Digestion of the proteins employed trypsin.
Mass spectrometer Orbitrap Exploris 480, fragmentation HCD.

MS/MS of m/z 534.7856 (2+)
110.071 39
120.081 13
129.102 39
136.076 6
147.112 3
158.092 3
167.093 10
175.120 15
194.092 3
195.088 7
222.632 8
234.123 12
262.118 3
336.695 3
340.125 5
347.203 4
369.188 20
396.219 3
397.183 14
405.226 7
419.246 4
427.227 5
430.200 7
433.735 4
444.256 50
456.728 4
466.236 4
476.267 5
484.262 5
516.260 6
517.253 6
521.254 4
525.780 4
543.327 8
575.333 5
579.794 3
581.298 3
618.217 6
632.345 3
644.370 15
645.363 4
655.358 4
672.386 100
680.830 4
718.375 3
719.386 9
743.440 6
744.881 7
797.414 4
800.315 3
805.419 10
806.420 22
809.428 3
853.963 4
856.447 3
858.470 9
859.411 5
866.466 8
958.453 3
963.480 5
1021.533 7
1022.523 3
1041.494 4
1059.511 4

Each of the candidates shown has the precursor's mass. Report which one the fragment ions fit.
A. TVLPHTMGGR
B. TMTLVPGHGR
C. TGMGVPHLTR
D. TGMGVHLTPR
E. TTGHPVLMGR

Answer: E
Matched b and y ions: 3 for A, 2 for B, 2 for C, 2 for D and 10 for E.

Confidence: near certain
Assignments:
110.071  immonium H
158.092  y1-NH3
175.120  y1
336.695  y6²⁺
369.188  a4
397.183  b4
405.226  y7²⁺
433.735  y8²⁺
476.267  y4
484.262  y9²⁺
525.780  p-H2O²⁺
575.333  y5
655.358  y6-NH3
672.386  y6
866.466  y8